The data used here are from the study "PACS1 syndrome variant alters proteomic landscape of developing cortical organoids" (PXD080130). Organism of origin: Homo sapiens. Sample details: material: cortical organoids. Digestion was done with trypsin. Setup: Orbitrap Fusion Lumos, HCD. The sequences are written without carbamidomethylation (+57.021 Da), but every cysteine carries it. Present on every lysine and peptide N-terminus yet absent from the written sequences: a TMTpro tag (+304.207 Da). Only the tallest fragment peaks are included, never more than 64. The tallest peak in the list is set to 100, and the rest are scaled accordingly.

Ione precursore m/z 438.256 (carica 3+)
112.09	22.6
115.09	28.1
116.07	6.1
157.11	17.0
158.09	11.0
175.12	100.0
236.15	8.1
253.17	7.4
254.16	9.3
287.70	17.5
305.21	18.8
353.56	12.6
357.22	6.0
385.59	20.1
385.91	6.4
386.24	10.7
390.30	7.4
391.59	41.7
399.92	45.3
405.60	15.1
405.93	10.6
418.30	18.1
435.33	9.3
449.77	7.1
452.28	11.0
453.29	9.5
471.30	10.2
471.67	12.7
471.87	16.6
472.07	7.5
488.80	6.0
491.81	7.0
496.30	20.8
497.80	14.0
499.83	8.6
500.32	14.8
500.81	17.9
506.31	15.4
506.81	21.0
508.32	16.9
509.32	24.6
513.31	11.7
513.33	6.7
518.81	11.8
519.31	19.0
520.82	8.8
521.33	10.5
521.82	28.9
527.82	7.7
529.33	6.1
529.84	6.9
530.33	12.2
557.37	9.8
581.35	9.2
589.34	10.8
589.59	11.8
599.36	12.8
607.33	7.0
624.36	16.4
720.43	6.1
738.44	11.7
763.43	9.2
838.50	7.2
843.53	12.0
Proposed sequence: LRQS[Phospho]LRR (firm)
Modified residues: phosphorylation on S4
Formula: C46[13C]7H99N18[15N]2O16P
Matched intensity: 27%
Cleavages seen: 3 of 6
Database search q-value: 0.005
Annotated peaks:
112.09	22.6 = immonium R-NH3
115.09	28.1 = ?
116.07	6.1 = ?
157.11	17.0 = y1-H2O
158.09	11.0 = y1-NH3
175.12	100.0 = y1
236.15	8.1 = ?
253.17	7.4 = ?
254.16	9.3 = ?
287.70	17.5 = b2++
305.21	18.8 = cleaved tag
353.56	12.6 = ?
357.22	6.0 = ?
385.59	20.1 = ?
385.91	6.4 = ?
386.24	10.7 = b4-H3PO4++
390.30	7.4 = a1
391.59	41.7 = ?
399.92	45.3 = ?
405.60	15.1 = precursor-H3PO4+++
405.93	10.6 = ?
418.30	18.1 = b1
435.33	9.3 = ?
449.77	7.1 = ?
452.28	11.0 = ?
453.29	9.5 = ?
471.30	10.2 = ?
471.67	12.7 = ?
471.87	16.6 = ?
472.07	7.5 = ?
488.80	6.0 = ?
491.81	7.0 = ?
496.30	20.8 = ?
497.80	14.0 = ?
499.83	8.6 = ?
500.32	14.8 = ?
500.81	17.9 = ?
506.31	15.4 = ?
506.81	21.0 = ?
508.32	16.9 = ?
509.32	24.6 = ?
513.31	11.7 = ?
513.33	6.7 = y4-H3PO4
518.81	11.8 = ?
519.31	19.0 = ?
520.82	8.8 = ?
521.33	10.5 = ?
521.82	28.9 = ?
527.82	7.7 = ?
529.33	6.1 = ?
529.84	6.9 = ?
530.33	12.2 = ?
557.37	9.8 = b2-NH3
581.35	9.2 = ?
589.34	10.8 = ?
589.59	11.8 = ?
599.36	12.8 = ?
607.33	7.0 = ?
624.36	16.4 = ?
720.43	6.1 = ?
738.44	11.7 = ?
763.43	9.2 = ?
838.50	7.2 = ?
843.53	12.0 = ?